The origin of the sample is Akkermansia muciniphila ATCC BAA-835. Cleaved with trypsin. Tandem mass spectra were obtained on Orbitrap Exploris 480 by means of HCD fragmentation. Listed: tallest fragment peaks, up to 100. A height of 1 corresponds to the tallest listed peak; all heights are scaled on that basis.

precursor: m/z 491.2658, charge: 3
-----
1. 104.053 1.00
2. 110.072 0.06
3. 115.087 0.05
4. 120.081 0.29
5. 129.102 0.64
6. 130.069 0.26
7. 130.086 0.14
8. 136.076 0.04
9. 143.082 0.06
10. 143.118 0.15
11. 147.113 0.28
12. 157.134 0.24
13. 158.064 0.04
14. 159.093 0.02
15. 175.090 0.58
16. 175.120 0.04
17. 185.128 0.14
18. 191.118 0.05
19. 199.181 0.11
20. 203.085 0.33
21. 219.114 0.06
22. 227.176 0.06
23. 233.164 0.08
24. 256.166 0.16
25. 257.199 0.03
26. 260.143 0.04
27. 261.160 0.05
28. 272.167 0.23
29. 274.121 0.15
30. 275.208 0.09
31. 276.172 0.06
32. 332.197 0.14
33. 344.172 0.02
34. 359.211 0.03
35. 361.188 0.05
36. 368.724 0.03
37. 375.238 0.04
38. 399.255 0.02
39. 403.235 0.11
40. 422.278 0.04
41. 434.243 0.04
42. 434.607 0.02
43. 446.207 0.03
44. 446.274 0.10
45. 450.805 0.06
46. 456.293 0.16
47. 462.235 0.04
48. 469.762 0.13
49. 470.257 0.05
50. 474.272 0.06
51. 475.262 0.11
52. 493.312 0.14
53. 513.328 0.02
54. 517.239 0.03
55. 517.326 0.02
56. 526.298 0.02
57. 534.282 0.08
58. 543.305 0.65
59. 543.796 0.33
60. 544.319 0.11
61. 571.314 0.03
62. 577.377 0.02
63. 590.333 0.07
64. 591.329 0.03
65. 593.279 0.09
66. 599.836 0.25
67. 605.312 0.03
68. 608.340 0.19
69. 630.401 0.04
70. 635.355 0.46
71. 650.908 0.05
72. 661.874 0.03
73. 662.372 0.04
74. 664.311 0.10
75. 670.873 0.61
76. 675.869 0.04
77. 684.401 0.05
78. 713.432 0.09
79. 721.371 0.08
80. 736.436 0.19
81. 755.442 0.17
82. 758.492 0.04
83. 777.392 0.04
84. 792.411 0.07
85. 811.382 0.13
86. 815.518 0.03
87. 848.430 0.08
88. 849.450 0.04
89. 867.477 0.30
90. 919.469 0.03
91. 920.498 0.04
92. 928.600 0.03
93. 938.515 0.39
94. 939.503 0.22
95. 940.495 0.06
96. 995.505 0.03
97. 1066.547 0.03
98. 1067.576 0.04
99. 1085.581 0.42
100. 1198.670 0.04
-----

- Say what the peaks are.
  147.11 (y_1 +K), 275.21 (y_2 +K), 422.28 (y_3 +F), 493.31 (y_4 +A), 608.34 (y_5 +D), 736.44 (y_6 +K), 368.72 (y_6++), 867.48 (y_7 +M), 434.24 (y_7++), 938.52 (y_8 +A), 469.76 (y_8++), 1085.58 (y_9 +F), 1198.67 (y_10 +I), 599.84 (y_10++), 635.36 (y_11++ +A), 670.87 (y_12++ +A), 203.09 (b_2 +MA), 274.12 (b_3 +A), 605.31 (b_6 +IFA), 129.10 (y_1-H2O), 130.09 (y_1-NH3), 257.20 (y_2-H2O), 590.33 (y_5-H2O), 920.50 (y_8-H2O), 1067.58 (y_9-H2O), 591.33 (y_10-NH3++), 661.87 (y_12-H2O++), 175.09 (a_2), 115.09 (int(AA-CO)), 143.08 (int(AA)), 157.13 (int(AI-CO)), 185.13 (int(AI)), 191.12 (int(FA-CO)), 219.11 (int(FA)), 233.16 (int(IF-CO)), 256.17 (int(AAI)), 260.14 (int(MK)), 261.16 (int(IF)), 276.17 (int(FK)), 332.20 (int(AIF)), 403.24 (int(AAIF)), 446.21 (int(AMKD)), 462.24 (int(KDAF)), 104.05 (immonium M), 120.08 (immonium F), 662.37 (y_12-H2O++ 13C)

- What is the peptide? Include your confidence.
  MAAIFAMKDAFKK
Match confidence: 99%
Apparently also in the isolation window: GIFKALKGLPGTIR/3 at m/z 490.98, with 175.12 (y_1), 446.27 (b_4), 630.40 (b_6), 713.43 (y_7), 758.49 (b_7), 815.52 (b_8), 928.60 (b_9)